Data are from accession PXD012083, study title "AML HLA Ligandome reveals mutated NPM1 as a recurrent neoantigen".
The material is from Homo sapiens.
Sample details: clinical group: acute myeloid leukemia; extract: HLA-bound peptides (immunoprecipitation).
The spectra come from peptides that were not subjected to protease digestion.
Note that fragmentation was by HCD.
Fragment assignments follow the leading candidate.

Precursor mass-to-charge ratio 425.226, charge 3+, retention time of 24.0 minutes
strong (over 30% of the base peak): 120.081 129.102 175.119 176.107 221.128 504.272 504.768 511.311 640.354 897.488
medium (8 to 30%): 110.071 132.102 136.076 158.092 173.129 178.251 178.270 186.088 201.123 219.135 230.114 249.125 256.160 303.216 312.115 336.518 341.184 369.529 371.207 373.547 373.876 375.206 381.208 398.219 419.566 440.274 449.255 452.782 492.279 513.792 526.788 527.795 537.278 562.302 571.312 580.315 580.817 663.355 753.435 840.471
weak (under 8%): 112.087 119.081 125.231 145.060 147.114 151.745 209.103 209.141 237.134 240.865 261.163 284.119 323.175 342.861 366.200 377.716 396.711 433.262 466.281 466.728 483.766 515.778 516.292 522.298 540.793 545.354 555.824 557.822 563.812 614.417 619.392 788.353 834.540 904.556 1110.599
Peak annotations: y1 (175.119), y2 (303.216), y3 (440.274), y4 (511.311), y4^2 (256.160), y5 (640.354), y6 (753.435), y7 (840.471), y8 (897.488), y8^2 (449.255), y10^2 (563.812), b2 (249.125), y1-17 (158.092), y9-18^2 (504.272), y9-17^2 (504.768), a2 (221.128), int GS (145.060), int SI-28 (173.129), int QG (186.088), int SI (201.123), int AH (209.103), int TQ (230.114), H immonium (110.071), R-17 immonium (112.087), F immonium (120.081)
Candidates, best first:
1. FTQGSIEAHKR [very high]
Chemical formula: C55H88N18O17
Theoretical neutral mass: 1272.6575 Da
Bonds covered: 10 of 10
Species: Homo sapiens
Neutral mass: 1272.656 Da
Stretches of unproven order: none